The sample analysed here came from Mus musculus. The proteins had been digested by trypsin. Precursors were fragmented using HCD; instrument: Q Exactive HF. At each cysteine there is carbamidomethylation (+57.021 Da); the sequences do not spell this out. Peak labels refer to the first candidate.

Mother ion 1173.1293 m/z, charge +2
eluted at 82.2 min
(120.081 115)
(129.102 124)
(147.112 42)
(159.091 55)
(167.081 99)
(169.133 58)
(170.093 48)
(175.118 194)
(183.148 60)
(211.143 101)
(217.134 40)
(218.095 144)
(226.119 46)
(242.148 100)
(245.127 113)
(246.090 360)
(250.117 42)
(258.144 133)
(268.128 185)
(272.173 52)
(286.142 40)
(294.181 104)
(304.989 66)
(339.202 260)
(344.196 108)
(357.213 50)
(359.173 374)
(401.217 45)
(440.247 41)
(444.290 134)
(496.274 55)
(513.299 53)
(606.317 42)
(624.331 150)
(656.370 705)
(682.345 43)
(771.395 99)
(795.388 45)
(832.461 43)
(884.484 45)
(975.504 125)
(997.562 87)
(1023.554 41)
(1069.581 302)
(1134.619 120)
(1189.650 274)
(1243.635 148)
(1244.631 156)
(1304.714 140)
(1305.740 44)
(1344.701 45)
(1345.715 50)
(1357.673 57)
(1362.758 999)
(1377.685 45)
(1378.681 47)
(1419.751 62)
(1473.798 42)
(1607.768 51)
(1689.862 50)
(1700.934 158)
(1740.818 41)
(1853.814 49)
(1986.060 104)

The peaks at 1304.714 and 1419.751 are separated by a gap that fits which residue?
The gap is 115.037, which matches aspartate (D), residue mass 115.027.

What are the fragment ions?
y1 +R 175.12, y4 +VVA 444.29, y6 +PD 656.37, y7 +D 771.40, y8 +L 884.48, y9 +L 997.56, y10 +H 1134.62, y12 +GI 1304.71, y13 +D 1419.75, y19++ 1023.55, b3 +WIT 401.22, a2 272.17, imm W 159.09

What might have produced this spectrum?
1) WITLGNQLDGIHLLDPDVVAR	0.99